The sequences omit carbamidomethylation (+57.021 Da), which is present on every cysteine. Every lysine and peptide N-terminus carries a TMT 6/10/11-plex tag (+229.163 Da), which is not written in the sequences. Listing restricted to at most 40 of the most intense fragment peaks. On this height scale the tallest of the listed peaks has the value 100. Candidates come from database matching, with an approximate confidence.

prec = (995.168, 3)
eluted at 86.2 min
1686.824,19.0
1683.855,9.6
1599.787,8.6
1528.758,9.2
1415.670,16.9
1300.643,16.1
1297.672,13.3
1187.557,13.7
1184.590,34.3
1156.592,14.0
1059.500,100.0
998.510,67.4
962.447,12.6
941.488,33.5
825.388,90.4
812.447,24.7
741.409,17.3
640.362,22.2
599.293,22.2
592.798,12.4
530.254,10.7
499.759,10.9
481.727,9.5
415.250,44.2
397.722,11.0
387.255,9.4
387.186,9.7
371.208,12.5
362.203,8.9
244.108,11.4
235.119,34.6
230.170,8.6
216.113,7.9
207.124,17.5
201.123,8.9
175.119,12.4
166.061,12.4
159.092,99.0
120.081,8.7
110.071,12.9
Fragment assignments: 175.119 [y1+ +R], 599.293 [y5+], 825.388 [y7+ +PE], 962.447 [y8+ +H], 481.727 [y8++], 1059.500 [y9+ +P], 530.254 [y9++], 1187.557 [y10+ +Q], 1300.643 [y11+ +L], 1415.670 [y12+ +D], 1528.758 [y13+ +L], 1599.787 [y14+ +A], 1686.824 [y15+ +S], 415.250 [b2+ +GQ], 640.362 [b4+ +PQ], 741.409 [b5+ +T], 812.447 [b6+ +A], 941.488 [b7+ +E], 998.510 [b8+ +G], 1184.590 [b9+ +W], 1297.672 [b10+ +I], 1683.855 [b14+], 387.255 [a2+], 1156.592 [a9+], 201.123 [IS internal], 207.124 [PH-CO internal], 216.113 [GW-CO internal], 235.119 [PH internal], 244.108 [GW internal], 387.186 [SALD internal], 110.071 [immonium H], 120.081 [immonium F], 159.092 [immonium W], 230.170 [tag ion]
Sequence: GQPQTAEGWISALDLQPHPEGGFYR
ID confidence: 99%
Chemical formula: C132[13C]4H200N35[15N]O40
Cleavages seen: 18 of 24
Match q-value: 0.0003
Measured neutral mass: 2982.482 Da

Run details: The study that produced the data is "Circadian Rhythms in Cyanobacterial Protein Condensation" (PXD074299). Sample species: Synechococcus elongatus PCC 7942 = FACHB-805. For digestion, trypsin was used. Instrument: Orbitrap Fusion Lumos; fragmentation: HCD.